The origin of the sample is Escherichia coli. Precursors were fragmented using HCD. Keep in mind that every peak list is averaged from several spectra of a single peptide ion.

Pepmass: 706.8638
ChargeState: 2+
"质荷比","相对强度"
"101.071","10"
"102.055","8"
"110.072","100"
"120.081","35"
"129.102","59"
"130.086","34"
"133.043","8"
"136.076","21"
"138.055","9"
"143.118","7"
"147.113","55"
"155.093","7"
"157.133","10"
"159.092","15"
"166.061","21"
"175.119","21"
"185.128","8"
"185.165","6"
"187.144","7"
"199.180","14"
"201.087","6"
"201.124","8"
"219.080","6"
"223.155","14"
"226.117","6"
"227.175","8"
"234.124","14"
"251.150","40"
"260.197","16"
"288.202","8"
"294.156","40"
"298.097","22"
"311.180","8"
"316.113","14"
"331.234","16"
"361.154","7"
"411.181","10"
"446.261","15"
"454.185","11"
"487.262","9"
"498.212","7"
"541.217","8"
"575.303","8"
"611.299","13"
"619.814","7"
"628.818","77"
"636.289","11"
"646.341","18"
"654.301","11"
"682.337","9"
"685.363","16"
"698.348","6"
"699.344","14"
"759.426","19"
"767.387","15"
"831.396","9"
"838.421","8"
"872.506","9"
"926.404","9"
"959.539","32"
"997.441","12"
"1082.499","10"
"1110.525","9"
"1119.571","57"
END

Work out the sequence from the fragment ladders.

The precursor at m/z 706.8638, charge 2+, has a neutral mass of 1411.713 Da.

Start at 19.018 (water plus a proton) and follow the y series from the C-terminus:
y1 147.113: +128.095 = K
y2 260.197: +113.084 = L/I
y3 331.234: +71.037 = A
y4 446.261: +115.027 = D
y5 575.303: +129.042 = E
y6 646.341: +71.038 = A
y7 759.426: +113.085 = L/I
y8 872.506: +113.080 = L/I
y9 959.539: +87.033 = S
y 1119.571: +160.032 = tentatively C + G, order unknown
Gap between the last y ion and the whole peptide (MH+): 293.15 = tentatively H + R, order unknown

b fragments, read from the N-terminus, starting with one proton (1.007):
b2 294.156: +293.149 = tentatively H + R, order unknown
b 454.185: +160.029 = tentatively C + G, order unknown
b 541.217: +87.032 = S
b 654.301: +113.084 = L/I
b 767.387: +113.086 = L/I
b 838.421: +71.034 = A
b 1082.499: +244.078 = tentatively D + E, or M(+15.99) + P, order unknown
Gap between the last b ion and the whole peptide (MH+, less water): 312.21 = possibly R + R

Partial sequence: [293.149][160.029]SLLAEDALK. L = Leu or Ile.

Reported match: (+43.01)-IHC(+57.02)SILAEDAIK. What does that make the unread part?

- (+43.01)-IH: calculated 293.149, observed 293.149
- C(+57.02): calculated 160.031, observed 160.029
Peptide mass: 1411.713 Da (calculated).

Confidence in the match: almost certain
What each peak is: 102.06 = imm(E), 110.07 = imm(H), 129.10 = a(1), 130.09 = y(1)-NH3, 133.04 = imm(C(cam)), 147.11 = y(1), 157.13 = internal LA-CO, 185.13 = internal LA, 199.18 = internal IL-CO, 201.09 = internal AE, 201.12 = internal SI, 227.18 = internal IL, 260.20 = y(2), 294.16 = b(2), 298.10 = internal HC(+57.02), 316.11 = internal AED, 331.23 = y(3), 361.15 = internal C(+57.02)SI, 446.26 = y(4), 454.19 = b(3), 498.21 = internal HC(+57.02)SI, 541.22 = b(4), 575.30 = y(5), 619.81 = y(11)-H2O++, 628.82 = y(11)++, 636.29 = b(5)-H2O, 646.34 = y(6), 654.30 = b(5), 698.35 = precursor-NH3++, 759.43 = y(7), 767.39 = b(6), 838.42 = b(7), 872.51 = y(8), 959.54 = y(9), 1082.50 = b(9), 1119.57 = y(10)